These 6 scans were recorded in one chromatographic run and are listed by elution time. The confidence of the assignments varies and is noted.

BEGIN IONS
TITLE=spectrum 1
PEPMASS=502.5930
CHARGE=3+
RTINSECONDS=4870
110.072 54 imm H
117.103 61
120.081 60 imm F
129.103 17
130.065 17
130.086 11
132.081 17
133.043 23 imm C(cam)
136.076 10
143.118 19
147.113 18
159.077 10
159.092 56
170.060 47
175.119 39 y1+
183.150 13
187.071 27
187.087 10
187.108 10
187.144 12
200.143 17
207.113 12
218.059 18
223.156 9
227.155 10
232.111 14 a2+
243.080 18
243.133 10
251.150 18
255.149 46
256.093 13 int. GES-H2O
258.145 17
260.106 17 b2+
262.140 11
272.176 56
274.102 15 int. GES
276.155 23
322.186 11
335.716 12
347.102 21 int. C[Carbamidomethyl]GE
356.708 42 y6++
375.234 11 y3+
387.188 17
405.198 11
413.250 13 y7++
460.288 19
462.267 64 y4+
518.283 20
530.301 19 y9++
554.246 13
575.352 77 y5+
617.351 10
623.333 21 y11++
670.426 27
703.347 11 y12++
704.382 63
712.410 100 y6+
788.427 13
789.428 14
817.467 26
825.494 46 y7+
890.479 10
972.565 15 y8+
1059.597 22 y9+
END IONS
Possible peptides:
1. VC[Carbamidomethyl]GESFLHLSSLR isolated at M+1 (almost certain)
Formula: C65H105N19O20S
Calculated mass: 1503.7504 Da
Cleavages seen: 10 of 12
Precursor neutral mass: 1504.757 Da (M+1 peak)
Order taken from the database: G3-E4, S11-L12

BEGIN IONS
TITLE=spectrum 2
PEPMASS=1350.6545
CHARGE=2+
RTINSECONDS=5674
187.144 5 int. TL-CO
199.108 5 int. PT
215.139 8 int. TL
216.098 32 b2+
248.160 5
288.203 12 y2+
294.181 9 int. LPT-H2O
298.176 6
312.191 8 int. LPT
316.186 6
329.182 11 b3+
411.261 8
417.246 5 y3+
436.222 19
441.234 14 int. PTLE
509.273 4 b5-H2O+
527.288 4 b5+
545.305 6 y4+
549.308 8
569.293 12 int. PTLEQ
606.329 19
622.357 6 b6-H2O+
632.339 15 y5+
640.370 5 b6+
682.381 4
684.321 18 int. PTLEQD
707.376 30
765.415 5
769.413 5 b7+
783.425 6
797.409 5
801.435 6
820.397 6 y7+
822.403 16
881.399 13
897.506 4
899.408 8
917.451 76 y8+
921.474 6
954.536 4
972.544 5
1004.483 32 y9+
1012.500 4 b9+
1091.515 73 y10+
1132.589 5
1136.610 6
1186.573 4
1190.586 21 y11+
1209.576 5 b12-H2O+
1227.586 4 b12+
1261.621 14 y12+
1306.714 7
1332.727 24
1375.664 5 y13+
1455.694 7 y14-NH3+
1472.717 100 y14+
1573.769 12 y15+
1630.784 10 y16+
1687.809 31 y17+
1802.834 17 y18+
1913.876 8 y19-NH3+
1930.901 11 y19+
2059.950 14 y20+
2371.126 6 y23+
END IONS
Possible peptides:
1. SQLPTLEQDGGTPNAVSSPGMSQELR isolated at M+1 (almost certain)
Formula: C111H183N33O43S
Calculated mass: 2698.2868 Da
Cleavages seen: 21 of 25
Precursor neutral mass: 2699.294 Da (M+1 peak)
Order taken from the database: S1-Q2, P4-T5, G20-M21, L25-R26

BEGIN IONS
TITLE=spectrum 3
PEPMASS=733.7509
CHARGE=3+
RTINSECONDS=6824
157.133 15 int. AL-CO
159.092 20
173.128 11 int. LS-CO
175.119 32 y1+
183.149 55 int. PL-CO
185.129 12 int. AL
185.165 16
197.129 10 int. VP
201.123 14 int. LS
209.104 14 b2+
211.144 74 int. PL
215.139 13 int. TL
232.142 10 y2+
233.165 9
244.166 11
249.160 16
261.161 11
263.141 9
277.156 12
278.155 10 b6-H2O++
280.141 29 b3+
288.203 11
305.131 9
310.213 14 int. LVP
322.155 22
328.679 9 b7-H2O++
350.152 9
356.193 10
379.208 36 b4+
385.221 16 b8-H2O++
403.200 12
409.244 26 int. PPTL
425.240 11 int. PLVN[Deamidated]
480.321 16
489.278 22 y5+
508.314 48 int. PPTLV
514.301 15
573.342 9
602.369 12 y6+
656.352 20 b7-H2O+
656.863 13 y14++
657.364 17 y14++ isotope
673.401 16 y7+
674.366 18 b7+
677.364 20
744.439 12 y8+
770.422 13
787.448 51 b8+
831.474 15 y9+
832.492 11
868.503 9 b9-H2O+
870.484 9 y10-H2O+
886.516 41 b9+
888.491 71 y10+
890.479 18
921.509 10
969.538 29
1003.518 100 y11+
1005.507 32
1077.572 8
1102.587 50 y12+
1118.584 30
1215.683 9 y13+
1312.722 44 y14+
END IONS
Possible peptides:
1. AHAVPPTLVPLVN[Deamidated]GSAALGLSGR isolated at M+1 (highly likely)
Formula: C98H164N28O29
Calculated mass: 2197.2219 Da
Cleavages seen: 17 of 22
Precursor neutral mass: 2198.231 Da (M+1 peak)
Order taken from the database: A1-H2, P5-T7, G19-S21

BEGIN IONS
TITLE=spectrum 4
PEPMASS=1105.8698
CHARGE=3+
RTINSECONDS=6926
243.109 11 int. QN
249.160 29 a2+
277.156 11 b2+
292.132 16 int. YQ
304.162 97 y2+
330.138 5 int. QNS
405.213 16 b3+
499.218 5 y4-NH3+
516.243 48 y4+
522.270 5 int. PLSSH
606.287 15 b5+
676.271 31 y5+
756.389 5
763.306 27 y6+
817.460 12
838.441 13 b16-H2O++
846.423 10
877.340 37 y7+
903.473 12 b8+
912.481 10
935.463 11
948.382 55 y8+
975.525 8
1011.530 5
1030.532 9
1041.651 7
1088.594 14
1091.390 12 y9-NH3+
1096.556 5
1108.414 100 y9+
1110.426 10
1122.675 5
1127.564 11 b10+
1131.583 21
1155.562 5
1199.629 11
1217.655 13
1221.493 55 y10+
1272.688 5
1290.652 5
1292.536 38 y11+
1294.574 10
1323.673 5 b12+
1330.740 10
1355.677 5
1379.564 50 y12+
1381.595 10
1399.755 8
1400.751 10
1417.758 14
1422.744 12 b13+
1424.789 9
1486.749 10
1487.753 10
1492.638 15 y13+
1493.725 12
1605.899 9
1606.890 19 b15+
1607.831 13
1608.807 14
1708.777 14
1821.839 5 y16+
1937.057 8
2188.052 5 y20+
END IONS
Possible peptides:
1. LYQNSPLSSHPVVALSELSALC[Carbamidomethyl]ANSC[Carbamidomethyl]PDER isolated at M+1 (almost certain)
Formula: C140H224N40O49S2
Calculated mass: 3313.5707 Da
Cleavages seen: 20 of 29
Precursor neutral mass: 3314.588 Da (M+1 peak)
Order taken from the database: L1-Y2, N4-S5, P6-S8, S9-H10, P11-V12, S16-E17, P27-D28, E29-R30

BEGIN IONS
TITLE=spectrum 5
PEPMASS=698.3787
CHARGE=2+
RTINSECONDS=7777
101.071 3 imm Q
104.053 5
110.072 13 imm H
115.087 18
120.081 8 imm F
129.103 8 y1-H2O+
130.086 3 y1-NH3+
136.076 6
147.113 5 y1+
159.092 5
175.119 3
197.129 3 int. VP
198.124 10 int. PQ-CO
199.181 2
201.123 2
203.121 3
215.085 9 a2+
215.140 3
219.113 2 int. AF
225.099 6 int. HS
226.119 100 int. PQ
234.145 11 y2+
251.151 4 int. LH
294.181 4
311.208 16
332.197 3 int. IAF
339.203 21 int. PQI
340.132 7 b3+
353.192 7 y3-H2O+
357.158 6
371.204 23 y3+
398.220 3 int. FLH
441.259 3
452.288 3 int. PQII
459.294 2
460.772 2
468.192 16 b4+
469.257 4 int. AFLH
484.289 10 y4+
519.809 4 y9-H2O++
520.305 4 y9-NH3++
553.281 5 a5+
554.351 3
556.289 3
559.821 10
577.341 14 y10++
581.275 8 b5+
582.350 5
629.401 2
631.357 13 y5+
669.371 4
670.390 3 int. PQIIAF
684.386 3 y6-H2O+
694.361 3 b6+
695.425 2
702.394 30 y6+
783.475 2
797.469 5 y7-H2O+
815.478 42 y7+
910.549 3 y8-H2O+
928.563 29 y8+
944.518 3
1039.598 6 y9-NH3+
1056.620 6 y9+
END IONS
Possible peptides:
1. C[Pyro-carbamidomethyl]VPQIIAFLHSK (more likely than not)
Precursor neutral mass: 1394.743 Da

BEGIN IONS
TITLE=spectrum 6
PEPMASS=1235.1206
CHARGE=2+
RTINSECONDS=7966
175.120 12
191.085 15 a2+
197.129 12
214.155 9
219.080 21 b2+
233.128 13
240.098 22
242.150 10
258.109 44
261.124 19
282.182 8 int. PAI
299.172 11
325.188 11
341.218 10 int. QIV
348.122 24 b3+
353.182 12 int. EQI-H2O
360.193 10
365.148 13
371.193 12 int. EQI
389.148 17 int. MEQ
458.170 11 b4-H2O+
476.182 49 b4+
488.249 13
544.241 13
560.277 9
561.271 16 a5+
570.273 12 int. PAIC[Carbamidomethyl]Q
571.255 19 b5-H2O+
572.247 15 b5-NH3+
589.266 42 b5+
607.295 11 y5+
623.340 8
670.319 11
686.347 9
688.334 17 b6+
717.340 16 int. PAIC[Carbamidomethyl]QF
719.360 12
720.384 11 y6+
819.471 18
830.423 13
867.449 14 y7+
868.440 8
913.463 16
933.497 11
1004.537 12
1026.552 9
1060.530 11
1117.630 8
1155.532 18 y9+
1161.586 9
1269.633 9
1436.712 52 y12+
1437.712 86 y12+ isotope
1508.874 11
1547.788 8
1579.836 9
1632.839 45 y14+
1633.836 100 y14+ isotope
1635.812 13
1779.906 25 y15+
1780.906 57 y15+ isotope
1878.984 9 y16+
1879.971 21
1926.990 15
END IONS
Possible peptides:
1. SMEQIVFPVPAIC[Carbamidomethyl]QFLTEETK isolated at M+2 (almost certain)
Formula: C111H175N25O34S2
Calculated mass: 2466.2175 Da
Cleavages seen: 11 of 20
Precursor neutral mass: 2468.227 Da (M+2 peak)
Order taken from the database: S1-M2, P8-V9, P10-I12, C13-Q14, T17-K21

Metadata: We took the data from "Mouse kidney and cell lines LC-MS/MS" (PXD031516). Derived from Mus musculus. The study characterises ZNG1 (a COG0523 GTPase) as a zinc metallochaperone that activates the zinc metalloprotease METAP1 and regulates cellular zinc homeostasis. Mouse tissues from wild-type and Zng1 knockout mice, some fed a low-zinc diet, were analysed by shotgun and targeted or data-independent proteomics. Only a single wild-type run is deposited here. Sample details: genotype: wild type. Proteolysis: trypsin. Acquired with HCD fragmentation.